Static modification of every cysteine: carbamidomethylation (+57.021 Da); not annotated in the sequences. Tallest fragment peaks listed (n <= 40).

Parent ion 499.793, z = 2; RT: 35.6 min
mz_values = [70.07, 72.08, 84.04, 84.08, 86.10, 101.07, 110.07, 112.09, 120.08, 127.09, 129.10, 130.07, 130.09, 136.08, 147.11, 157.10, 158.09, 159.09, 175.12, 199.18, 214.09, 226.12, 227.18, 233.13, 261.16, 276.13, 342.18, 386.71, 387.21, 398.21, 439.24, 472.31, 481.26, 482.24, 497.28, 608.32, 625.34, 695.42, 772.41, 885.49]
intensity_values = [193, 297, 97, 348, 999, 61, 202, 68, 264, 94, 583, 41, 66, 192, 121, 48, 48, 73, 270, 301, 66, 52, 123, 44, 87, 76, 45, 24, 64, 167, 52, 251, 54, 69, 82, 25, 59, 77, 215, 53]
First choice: ILFQVHGGK
Confidence: confident
Mods: none
Elemental formula: C47H75N13O11
Calculated monoisotopic mass: 997.5709 Da
Explained intensity: 70%
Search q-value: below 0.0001
From protein: EF-hand domain-containing protein (DPMN_154552, A0A9D4FNP6)
Taxon: Dreissena polymorpha
Stretches of unproven order: none
Interpreted peaks:
imm. V	72.08
imm. Q-NH3	84.04
imm. K-NH3	84.08
imm. L/I	86.10
imm. Q	101.07
imm. H	110.07
imm. F	120.08
y1-H2O	129.10
y1-NH3	130.09
y1	147.11
a2	199.18
b2	227.18
y3	261.16
FQ internal	276.13
y7++	386.71
y4	398.21
y5	497.28
y6-NH3	608.32
y6	625.34
y7	772.41
y8	885.49

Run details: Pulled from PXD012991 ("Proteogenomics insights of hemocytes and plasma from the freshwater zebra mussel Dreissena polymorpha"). In terms of species, the sample is from Dreissena polymorpha. Digestion was done with trypsin. Measurements were performed with Q Exactive as the instrument.